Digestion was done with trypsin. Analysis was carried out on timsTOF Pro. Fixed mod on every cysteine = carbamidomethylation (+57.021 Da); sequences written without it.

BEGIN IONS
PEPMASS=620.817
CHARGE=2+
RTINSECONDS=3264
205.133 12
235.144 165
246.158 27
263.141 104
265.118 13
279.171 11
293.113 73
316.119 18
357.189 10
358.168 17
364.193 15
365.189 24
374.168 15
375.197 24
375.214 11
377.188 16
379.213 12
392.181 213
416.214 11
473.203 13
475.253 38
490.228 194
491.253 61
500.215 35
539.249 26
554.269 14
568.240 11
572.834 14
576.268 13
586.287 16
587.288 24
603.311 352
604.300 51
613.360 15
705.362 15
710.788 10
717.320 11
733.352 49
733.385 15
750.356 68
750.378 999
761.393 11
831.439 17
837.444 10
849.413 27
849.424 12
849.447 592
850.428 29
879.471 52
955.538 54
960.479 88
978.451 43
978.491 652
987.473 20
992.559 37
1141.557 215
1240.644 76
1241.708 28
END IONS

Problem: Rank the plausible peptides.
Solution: VYEVFLDEAR
Reliability: 0.99
Competing matches: -

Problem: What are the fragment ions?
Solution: {"y2+": 246.16, "y3+": 375.20, "y4+": 490.23, "y5+": 603.31, "y6+": 750.38, "y7+": 849.45, "y8+": 978.49, "y9+": 1141.56, "b2+": 263.14, "b3+": 392.18, "b4+": 491.25, "y3-H2O+": 357.19, "y3-NH3+": 358.17, "y4-NH3+": 473.20, "y5-NH3+": 586.29, "y6-NH3+": 733.35, "y7-H2O+": 831.44, "y8-H2O+": 960.48, "b3-H2O+": 374.17, "b6-H2O+": 733.39, "a2+": 235.14, "a3+": 364.19, "int YE-CO": 265.12, "int YE": 293.11, "int VFLD": 475.25, "int YEVF": 539.25}

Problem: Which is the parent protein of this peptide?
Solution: RuvB-like helicase (XAT740_LOCUS36602, A0A815P9E4, Adineta ricciae), residues 428 to 437; it is shared, with other genes numbering 3.

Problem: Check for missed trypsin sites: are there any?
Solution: None were missed.